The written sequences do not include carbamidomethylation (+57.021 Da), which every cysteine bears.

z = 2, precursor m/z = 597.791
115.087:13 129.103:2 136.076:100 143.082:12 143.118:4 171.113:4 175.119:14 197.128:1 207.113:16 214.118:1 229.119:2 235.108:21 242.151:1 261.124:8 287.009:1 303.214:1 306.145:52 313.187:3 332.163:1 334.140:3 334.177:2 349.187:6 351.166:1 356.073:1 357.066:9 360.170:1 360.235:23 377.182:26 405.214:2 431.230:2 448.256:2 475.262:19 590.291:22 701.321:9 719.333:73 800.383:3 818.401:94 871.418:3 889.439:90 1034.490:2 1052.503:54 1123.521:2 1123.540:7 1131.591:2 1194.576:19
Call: AAYAVEDDGKR [0.99]
Formula: C50H79N15O19; Calculated mass: 1193.5677 Da; Matched intensity: 94%; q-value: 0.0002; Residues whose order the peaks leave open: none
Fragment ions:
115.087 13 a2
129.103 2 n/a
136.076 100 immonium Y
143.082 12 b2
143.118 4 AV-CO internal
171.113 4 AV internal
175.119 14 y1
197.128 1 n/a
207.113 16 AY-CO internal
214.118 1 n/a
229.119 2 VE internal
235.108 21 AY internal
242.151 1 n/a
261.124 8 n/a
287.009 1 n/a
303.214 1 y2
306.145 52 b3
313.187 3 n/a
332.163 1 n/a
334.140 3 n/a
334.177 2 YAV internal
349.187 6 a4
351.166 1 y6-H2O²⁺
356.073 1 n/a
357.066 9 n/a
360.170 1 y6²⁺
360.235 23 y3
377.182 26 b4
405.214 2 AYAV internal
431.230 2 n/a
448.256 2 n/a
475.262 19 y4
590.291 22 y5
701.321 9 y6-H2O
719.333 73 y6
800.383 3 y7-H2O
818.401 94 y7
871.418 3 n/a
889.439 90 y8
1034.490 2 y9-H2O
1052.503 54 y9
1123.521 2 n/a
1123.540 7 y10
1131.591 2 n/a
1194.576 19 prec

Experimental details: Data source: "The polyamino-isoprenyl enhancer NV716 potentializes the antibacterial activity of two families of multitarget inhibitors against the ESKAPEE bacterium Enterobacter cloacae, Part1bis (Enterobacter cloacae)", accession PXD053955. The specimen is from Enterobacter cloacae. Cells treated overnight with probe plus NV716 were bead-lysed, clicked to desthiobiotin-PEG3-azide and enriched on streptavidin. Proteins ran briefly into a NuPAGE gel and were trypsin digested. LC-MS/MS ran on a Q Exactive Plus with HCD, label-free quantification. Conditions of this sample: strain: ATCC 23355; material: cell lysate; extract: streptavidin enrichment of click-labelled proteins. Cleavage enzyme: trypsin. Note that the instrument was Q Exactive Plus. Charge deconvolution was applied to those fragments whose charge was readable.